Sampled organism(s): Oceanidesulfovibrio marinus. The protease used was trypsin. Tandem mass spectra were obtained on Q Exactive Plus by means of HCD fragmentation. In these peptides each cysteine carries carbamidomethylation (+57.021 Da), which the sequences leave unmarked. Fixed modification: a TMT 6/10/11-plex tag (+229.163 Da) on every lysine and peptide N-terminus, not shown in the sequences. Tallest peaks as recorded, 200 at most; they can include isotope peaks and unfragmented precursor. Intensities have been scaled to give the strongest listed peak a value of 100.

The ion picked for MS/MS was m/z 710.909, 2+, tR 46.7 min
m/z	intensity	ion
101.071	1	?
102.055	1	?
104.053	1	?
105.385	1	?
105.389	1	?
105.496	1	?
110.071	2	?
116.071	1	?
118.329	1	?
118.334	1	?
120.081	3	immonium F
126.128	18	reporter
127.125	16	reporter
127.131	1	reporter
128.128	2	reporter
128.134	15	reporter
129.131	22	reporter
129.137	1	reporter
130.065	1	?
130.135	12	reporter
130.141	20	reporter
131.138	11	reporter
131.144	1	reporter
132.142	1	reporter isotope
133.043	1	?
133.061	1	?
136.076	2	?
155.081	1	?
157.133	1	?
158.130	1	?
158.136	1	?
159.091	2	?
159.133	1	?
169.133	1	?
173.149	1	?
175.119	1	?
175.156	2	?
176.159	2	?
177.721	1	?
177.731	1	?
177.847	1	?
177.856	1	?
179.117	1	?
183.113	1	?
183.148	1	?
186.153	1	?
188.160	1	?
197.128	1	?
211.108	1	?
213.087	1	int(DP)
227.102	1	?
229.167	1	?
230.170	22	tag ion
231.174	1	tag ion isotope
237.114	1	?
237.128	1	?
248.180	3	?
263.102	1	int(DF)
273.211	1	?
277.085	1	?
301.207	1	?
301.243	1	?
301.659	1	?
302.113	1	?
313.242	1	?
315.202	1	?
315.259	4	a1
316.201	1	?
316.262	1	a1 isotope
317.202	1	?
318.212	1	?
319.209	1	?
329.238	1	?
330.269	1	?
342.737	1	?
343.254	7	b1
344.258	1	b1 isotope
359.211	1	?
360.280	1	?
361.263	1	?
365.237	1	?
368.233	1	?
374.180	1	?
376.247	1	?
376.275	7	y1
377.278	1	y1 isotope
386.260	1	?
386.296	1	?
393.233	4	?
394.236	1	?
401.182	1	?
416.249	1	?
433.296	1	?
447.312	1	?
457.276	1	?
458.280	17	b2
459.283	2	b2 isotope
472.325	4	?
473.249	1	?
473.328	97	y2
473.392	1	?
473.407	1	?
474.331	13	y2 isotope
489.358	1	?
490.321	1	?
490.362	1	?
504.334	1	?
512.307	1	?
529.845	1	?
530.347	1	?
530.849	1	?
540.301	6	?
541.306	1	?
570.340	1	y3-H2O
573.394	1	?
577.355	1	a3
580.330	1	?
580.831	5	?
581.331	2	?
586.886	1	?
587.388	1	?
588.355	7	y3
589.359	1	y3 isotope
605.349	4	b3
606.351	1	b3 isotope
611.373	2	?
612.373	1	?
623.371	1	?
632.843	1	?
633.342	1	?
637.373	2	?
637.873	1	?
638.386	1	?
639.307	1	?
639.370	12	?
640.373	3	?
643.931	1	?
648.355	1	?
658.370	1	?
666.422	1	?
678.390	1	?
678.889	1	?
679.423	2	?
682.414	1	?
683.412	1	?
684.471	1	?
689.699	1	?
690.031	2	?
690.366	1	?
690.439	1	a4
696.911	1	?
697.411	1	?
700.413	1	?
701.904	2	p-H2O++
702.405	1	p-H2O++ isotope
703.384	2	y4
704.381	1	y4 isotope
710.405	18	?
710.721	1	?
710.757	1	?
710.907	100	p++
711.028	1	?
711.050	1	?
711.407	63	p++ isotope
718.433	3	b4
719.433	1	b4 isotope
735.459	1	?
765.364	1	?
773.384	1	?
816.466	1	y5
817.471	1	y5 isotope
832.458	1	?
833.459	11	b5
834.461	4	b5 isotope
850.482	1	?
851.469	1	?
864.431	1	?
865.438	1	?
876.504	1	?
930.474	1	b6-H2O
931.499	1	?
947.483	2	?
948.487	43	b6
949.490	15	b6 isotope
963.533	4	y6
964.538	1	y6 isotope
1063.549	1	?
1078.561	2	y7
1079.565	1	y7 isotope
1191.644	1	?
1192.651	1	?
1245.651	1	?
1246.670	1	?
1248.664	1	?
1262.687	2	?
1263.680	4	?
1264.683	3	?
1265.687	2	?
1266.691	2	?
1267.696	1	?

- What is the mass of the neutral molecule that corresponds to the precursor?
  Applying (m/z − 1.00728) × 2 yields 1419.803 Da.

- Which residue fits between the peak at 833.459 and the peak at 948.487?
  It works out to 115.028, which fits aspartate (D) (residue mass 115.027).

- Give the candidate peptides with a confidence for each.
  1. LDFLDDPK (confidence 0.99)

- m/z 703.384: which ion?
  m/z 703.384 represents y4, namely the last 4 residues (DDPK), charge 1+.